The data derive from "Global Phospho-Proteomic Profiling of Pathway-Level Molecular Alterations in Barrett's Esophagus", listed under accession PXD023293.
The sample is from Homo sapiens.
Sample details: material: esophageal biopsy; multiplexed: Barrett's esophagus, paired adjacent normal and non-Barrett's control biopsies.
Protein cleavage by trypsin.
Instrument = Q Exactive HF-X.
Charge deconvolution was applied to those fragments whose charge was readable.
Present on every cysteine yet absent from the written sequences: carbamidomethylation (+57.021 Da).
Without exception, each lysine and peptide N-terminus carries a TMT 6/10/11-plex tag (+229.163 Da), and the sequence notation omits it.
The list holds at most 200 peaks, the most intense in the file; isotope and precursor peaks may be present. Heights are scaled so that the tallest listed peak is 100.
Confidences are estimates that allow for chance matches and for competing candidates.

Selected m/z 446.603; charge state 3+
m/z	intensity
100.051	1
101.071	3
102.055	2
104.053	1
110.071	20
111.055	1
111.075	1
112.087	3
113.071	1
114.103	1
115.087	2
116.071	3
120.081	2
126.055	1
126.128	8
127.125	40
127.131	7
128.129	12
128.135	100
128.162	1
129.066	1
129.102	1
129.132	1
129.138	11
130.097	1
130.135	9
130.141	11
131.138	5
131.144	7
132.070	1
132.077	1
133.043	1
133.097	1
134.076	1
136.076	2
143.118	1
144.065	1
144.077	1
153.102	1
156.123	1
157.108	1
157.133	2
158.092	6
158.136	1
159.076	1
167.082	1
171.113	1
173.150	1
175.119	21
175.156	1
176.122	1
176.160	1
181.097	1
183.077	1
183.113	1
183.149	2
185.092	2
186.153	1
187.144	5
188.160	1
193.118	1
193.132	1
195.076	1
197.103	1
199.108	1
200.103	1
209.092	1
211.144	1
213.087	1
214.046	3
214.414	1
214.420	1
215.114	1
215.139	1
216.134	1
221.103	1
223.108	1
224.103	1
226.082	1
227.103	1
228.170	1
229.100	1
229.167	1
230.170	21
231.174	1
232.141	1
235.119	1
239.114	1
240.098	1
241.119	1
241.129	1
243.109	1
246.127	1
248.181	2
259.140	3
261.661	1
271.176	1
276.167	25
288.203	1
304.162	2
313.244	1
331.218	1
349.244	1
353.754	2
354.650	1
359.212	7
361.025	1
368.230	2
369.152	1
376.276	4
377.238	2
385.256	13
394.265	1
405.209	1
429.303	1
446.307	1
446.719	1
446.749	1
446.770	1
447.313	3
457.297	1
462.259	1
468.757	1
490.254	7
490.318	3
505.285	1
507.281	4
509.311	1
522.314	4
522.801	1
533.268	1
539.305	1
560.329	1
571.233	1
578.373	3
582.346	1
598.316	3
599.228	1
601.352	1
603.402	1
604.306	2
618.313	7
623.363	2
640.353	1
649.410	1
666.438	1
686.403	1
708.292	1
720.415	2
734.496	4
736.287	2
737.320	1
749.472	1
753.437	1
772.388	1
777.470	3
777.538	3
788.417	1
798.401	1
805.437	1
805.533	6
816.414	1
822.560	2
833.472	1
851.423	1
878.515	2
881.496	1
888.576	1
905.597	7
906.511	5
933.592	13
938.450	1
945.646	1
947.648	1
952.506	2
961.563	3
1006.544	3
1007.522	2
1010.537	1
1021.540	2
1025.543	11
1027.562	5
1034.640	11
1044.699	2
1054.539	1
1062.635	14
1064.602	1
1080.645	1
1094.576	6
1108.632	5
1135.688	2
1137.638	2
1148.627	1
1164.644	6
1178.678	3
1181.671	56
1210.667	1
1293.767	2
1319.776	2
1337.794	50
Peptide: FKAQETR, probability 99%
PTMs: only the fixed ones; Theoretical neutral mass: 1336.7869 Da; Matched intensity: 58%; Bonds covered: 6 of 6; Protein match: CDGSH iron-sulfur domain-containing protein 3, mitochondrial (CISD3, P0C7P0); Residues: 87-93; Taxon: Homo sapiens; Precursor neutral mass: 1336.787 Da; Order not shown by the fragments: none
Ions assigned: 128.135 reporter ion, 1337.794 p, 127.125 reporter ion, 276.167 y2, 175.119 y1, 230.170 intact tag, 1062.635 b5, 933.592 b4, 128.129 reporter ion, 1034.640 a5, 130.141 reporter ion, 129.138 reporter ion, 130.135 reporter ion, 126.128 reporter ion, 131.144 reporter ion, 127.131 reporter ion, 905.597 a4, 805.533 b3, 158.092 y1-NH3, 131.138 reporter ion, 734.496 b2, 777.538 a3, 259.140 y2-NH3, 112.087 imm(R-NH3), 961.563 y6, 101.071 imm(Q), 377.238 b1, 102.055 imm(E), 120.081 imm(F), 604.306 y5, 231.174 intact tag iso1, 349.244 a1, 176.122 y1 iso1, 129.132 reporter ion, 533.268 y4, 394.265 b3-H2O(2+), 582.346 b6(2+), 405.209 y3, 157.108 y1-H2O, 686.403 internal KAQE